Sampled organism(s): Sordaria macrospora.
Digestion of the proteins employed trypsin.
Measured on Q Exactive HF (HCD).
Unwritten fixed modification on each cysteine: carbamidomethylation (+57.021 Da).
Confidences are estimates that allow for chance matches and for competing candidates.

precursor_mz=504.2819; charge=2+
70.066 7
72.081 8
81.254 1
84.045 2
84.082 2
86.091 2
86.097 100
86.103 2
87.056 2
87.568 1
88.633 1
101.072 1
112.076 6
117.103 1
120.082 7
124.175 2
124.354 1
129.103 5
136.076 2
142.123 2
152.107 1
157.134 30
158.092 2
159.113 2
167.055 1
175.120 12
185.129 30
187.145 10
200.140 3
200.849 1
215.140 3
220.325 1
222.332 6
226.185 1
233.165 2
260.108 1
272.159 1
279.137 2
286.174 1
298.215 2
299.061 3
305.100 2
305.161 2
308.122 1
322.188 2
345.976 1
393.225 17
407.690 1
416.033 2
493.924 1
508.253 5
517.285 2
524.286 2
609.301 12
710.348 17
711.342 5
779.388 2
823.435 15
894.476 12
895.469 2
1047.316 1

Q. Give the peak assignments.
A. y1 175.12, y2 322.19, y3 393.23, y4 508.25, y5 609.30, y6 710.35, y7 823.44, y8 894.48, b2 185.13, b3 298.22, y1-NH3 158.09, y2-NH3 305.16, a2 157.13, internal LT-CO 187.15, internal LT 215.14, imm(L/I) 86.10, imm(F) 120.08

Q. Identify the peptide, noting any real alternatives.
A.
  IALTTDAFR, firm, 99%

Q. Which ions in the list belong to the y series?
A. y1, y2, y3, y4, y5, y6, y7 and y8.

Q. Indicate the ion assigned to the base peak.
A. m/z 86.097: imm(L/I), the immonium ion of leucine or isoleucine.